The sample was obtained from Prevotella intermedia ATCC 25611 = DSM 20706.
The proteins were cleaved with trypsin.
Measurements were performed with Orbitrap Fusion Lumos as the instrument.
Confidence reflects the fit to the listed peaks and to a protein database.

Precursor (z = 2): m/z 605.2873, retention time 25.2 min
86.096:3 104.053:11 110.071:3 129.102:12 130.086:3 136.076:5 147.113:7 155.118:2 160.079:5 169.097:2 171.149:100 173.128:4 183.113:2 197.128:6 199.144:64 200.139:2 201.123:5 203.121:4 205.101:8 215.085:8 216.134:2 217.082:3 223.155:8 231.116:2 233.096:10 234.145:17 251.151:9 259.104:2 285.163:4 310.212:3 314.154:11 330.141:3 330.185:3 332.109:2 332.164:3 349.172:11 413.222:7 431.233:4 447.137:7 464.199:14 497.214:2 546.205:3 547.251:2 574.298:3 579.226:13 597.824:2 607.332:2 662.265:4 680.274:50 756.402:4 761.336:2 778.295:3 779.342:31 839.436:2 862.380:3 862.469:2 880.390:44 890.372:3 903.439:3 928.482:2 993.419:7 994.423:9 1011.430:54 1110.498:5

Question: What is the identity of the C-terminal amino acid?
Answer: K, lysine.

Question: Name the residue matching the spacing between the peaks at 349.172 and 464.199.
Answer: A residue mass of 115.027, that of aspartate (D), matches the observed gap of 115.027.

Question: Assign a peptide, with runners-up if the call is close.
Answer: VVMTVTDDDSK
P(correct): 0.99

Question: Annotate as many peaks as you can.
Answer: 171.149 [a2] | 199.144 [b2] | 1011.430 [y9] | 680.274 [y6] | 880.390 [y8] | 779.342 [y7] | 234.145 [y2] | 464.199 [y4] | 579.226 [y5] | 129.102 [y1-H2O] | 104.053 [M immonium] | 314.154 [int VMT-H2O] | 349.172 [y3] | 233.096 [int MT] | 994.423 [y9-H2O M+1] | 215.085 [int MT-H2O] | 205.101 [int MT-CO] | 993.419 [y9-H2O] | 147.113 [y1] | 413.222 [b4-H2O] | 447.137 [int TDDD] | 1110.498 [y10] | 201.123 [int TV] | 662.265 [y6-H2O] | 173.128 [int TV-CO] | 203.121 [int VM-CO] | 431.233 [b4] | 130.086 [y1-NH3] | 332.164 [int VMT] | 862.380 [y8-H2O] | 217.082 [int TD] | 330.185 [b3] | 497.214 [y9-H2O^2] | 216.134 [y2-H2O] | 231.116 [int VM] | 183.113 [int TV-H2O] | 332.109 [int TDD] | 761.336 [y7-H2O]

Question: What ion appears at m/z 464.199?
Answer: m/z 464.199 is labelled y4, which refers to the last 4 residues (DDSK), charge 1+.

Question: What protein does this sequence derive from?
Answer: Uncharacterized protein (CTM46_08640, A0A2D3LLM4), residues 95 to 105 (other genes whose proteins hold it: 9).

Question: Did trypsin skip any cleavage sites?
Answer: It has none.